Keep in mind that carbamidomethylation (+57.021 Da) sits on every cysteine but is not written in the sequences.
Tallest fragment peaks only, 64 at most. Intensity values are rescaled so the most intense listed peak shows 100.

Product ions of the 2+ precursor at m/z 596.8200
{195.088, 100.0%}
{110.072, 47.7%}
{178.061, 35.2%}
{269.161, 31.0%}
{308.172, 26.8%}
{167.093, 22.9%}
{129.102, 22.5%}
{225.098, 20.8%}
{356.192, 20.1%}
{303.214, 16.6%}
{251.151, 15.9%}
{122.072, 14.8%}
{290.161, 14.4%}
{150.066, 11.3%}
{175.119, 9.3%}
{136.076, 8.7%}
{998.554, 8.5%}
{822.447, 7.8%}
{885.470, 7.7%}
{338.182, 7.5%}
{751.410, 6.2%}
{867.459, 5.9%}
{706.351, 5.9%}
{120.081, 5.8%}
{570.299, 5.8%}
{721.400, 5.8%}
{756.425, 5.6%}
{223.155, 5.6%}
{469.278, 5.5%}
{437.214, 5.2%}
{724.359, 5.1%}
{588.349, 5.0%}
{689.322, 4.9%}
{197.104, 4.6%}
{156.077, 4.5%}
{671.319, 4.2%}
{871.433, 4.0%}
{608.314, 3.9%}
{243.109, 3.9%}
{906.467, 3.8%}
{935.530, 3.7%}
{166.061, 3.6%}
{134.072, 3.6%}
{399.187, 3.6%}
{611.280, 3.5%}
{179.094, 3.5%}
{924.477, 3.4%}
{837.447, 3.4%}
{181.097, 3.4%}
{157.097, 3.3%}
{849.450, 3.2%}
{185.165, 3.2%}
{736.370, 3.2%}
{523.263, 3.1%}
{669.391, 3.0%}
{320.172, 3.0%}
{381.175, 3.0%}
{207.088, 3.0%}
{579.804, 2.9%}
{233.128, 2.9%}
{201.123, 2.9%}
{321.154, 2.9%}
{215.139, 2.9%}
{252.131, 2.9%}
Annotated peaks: 269.161 [y2], 356.192 [y3], 469.278 [y4], 669.391 [y6], 756.425 [y7], 885.470 [y8], 998.554 [y9], 195.088 [b2], 308.172 [b3], 437.214 [b4], 611.280 [b6], 724.359 [b7], 837.447 [b8], 924.477 [b9], 251.151 [y2-H2O], 338.182 [y3-H2O], 867.459 [y8-H2O], 290.161 [b3-H2O], 706.351 [b7-H2O], 906.467 [b9-H2O], 167.093 [a2], 197.104 [SH-CO internal], 201.123 [SL internal], 207.088 [SH-H2O internal], 225.098 [SH internal], 110.072 [immonium H]
Match: GHLESSLLSHL (0.99)
Elemental formula: C52H85N15O17
Monoisotopic mass: 1191.6248 Da
Bond coverage: 8 of 10
Neutral mass: 1191.625 Da
Order taken from the database: G1-H2, H10-L11

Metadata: Sample origin: Homo sapiens. Peptides were fragmented with HCD.